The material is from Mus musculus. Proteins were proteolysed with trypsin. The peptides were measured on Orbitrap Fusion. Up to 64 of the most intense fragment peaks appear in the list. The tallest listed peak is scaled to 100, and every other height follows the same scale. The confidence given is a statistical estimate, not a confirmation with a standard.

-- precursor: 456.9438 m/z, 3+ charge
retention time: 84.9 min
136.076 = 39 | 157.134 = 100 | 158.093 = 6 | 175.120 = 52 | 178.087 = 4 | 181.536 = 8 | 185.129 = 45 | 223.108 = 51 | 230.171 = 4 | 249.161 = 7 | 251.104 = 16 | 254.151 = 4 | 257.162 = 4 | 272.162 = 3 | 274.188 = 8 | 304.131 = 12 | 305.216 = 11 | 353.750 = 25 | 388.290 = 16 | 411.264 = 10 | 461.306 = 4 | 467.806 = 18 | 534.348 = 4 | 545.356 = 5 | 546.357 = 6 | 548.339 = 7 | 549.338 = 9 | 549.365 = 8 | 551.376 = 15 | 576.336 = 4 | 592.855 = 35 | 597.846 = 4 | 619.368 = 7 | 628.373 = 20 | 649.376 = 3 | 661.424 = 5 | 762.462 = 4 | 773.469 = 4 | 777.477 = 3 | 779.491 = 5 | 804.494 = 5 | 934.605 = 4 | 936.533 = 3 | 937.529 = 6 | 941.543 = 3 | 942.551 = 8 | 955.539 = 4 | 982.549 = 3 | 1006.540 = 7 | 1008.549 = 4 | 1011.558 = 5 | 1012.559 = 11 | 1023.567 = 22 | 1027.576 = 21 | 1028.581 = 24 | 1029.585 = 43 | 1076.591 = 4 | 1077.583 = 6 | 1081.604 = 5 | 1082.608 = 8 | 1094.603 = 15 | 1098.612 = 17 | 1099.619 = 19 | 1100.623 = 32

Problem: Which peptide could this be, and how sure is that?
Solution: {"LASYLDK(tmtpro)VR": "99%"}

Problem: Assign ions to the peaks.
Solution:
136.076 immonium Y
157.134 a2
158.093 y1-17
175.120 y1
185.129 b2
223.108 int SY-28
251.104 int SY
254.151 b3-18
257.162 y2-17
272.162 b3
274.188 y2
305.216 whole tag
353.750 y3^2
411.264 y4^2
467.806 y5^2
548.339 int DK(tmtpro)
549.338 y6^2
592.855 y7^2
619.368 y8-18^2
628.373 y8^2
661.424 int LDK(tmtpro)
804.494 y4-17
934.605 y5

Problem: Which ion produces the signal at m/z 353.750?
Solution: m/z 353.750 is identified as y3^2, representing the last 3 residues (KVR), charge 2+.

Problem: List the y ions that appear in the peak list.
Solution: y1, y2, y3, y4, y5, y6, y7 and y8.

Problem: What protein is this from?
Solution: Keratin, type I cytoskeletal 15 (Krt15, Q61414), residues 109 to 117; number of other genes with the same peptide: 7.

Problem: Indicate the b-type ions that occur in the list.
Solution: b2 and b3.